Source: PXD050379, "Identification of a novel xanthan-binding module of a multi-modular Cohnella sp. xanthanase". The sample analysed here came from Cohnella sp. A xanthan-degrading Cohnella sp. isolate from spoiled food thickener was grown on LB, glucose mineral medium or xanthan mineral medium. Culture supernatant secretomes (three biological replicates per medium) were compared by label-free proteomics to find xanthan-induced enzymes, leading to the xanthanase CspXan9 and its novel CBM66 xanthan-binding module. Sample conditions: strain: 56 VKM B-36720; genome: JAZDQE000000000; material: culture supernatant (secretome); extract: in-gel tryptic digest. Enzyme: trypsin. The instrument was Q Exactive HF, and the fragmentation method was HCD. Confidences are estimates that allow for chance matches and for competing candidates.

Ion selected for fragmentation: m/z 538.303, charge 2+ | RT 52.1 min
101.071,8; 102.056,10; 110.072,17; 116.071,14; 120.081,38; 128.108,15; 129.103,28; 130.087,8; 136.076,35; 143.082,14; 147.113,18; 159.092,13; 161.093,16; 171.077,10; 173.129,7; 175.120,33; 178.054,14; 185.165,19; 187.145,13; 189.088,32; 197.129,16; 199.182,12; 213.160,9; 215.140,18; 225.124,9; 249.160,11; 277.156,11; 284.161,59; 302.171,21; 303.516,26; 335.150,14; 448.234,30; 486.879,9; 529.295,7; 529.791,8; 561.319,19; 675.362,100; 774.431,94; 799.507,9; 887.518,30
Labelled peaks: 161.093 (a(2)); 171.077 (b(2)-H2O); 175.120 (y(1)); 185.165 (internal IV-CO); 187.145 (internal TI-CO); 189.088 (b(2)); 197.129 (internal TI-H2O); 213.160 (internal IV); 215.140 (internal TI); 284.161 (b(3)-H2O); 302.171 (b(3)); 335.150 (y(2)); 448.234 (y(3)); 529.295 (prec-H2O++); 529.791 (prec-NH3++); 561.319 (y(4)); 675.362 (y(5)); 774.431 (y(6)); 887.518 (y(7))
Sequence: STIVNLLC[Carbamidomethyl]R (85%) / STIVNLIC[Carbamidomethyl]R (15%)
These differ only by I and L, which have the same mass.
Monoisotopic mass: 1074.5856 Da
Intensity explained: 62%
Precursor neutral mass: 1074.591 Da